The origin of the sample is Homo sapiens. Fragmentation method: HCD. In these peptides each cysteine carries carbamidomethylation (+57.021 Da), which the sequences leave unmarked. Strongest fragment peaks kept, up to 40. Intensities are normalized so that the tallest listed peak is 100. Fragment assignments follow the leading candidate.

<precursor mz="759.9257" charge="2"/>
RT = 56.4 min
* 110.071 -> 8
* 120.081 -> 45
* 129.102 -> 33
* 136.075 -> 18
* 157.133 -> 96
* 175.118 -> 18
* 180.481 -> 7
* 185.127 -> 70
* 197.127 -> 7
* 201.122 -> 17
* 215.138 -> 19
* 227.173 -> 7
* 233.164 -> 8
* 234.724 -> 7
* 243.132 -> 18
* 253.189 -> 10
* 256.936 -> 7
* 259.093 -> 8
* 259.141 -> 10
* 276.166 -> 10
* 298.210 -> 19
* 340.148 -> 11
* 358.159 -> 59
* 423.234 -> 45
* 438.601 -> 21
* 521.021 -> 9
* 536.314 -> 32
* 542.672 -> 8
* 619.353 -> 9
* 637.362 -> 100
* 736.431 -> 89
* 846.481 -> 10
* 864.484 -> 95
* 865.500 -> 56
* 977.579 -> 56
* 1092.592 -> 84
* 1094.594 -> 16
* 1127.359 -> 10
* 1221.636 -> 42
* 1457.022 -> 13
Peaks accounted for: 120.081: Imm-F | 157.133: a2 | 175.118: y1 | 185.127: b2 | 197.127: internal TL-H2O | 201.122: internal VT | 215.138: internal TL | 227.173: internal IL | 243.132: internal LE | 259.141: y2-NH3 | 276.166: y2 | 298.210: b3 | 340.148: internal LED-H2O | 358.159: internal LED | 423.234: y3 | 536.314: y4 | 619.353: y5-H2O | 637.362: y5 | 736.431: y6 | 846.481: y7-H2O | 864.484: y7 | 977.579: y8 | 1092.592: y9 | 1221.636: y10
Ranked matches:
- AILEDIQVTLFTR (0.99)
Modifications: none; Formula: C69H115N17O21; Mass error: -5.6 ppm; Bonds covered: 11 of 12; Order not shown by the fragments: A1-I2